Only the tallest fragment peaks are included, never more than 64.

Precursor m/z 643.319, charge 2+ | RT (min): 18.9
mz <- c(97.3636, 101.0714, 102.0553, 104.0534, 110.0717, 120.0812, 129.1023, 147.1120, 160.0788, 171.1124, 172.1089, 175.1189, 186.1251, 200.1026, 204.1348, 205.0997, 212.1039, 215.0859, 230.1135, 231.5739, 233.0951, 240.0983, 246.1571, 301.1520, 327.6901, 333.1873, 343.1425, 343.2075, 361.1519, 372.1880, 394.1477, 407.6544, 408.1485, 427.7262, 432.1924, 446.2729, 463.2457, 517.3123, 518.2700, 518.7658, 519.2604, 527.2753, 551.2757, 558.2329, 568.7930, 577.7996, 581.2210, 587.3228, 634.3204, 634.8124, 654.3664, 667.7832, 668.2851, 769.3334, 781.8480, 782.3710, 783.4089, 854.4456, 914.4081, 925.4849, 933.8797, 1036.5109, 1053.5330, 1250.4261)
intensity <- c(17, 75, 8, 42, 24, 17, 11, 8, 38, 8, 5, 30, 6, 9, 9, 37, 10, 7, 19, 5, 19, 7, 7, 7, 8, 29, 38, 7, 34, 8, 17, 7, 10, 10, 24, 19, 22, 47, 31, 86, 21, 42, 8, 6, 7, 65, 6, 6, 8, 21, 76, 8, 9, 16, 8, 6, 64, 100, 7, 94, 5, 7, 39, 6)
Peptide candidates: {"MTQAAEHALSAR": "99%"}
Mods: none | Molecular formula: C52H88N18O18S | Intensity explained: 82% | Bond coverage: 11 of 11 | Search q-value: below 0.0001 | Protein: D-isomer specific 2-hydroxyacid dehydrogenase, NAD-binding protein (Pden_2196, A1B444) | Position in protein: 9-20 | Observed mass: 1284.623 Da
Peak identities: y8 = 854.45; y9 = 925.48; y10-NH3²⁺ = 518.77; y6 = 654.37; immonium Q = 101.07; y11²⁺ = 577.80; y7 = 783.41; y5 = 517.31; y10²⁺ = 527.28; immonium M = 104.05; y10 = 1053.53; b3-H2O = 343.14; a2 = 205.10; b3 = 361.15; y10-H2O²⁺ = 518.27; y1 = 175.12; y3 = 333.19; b4 = 432.19; immonium H = 110.07; y9²⁺ = 463.25; p-NH3²⁺ = 634.81; b2 = 233.10; internal-TQ = 230.11; y4 = 446.27; b7 = 769.33; y8²⁺ = 427.73; internal-TQ-H2O = 212.10; internal-QA = 200.10; immonium E = 102.06; y6²⁺ = 327.69; p-H2O²⁺ = 634.32; internal-TQAA = 372.19; internal-TQA = 301.15; y10-NH3 = 1036.51; b2-H2O = 215.09; y11-H2O²⁺ = 568.79; y2 = 246.16; internal-QA-CO = 172.11

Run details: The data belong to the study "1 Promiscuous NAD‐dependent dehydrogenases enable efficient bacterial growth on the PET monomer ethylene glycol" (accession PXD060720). The sample was sourced from Paracoccus denitrificans SD1. The protease used was trypsin. Tandem mass spectra were obtained on Orbitrap Exploris 480 by means of HCD fragmentation.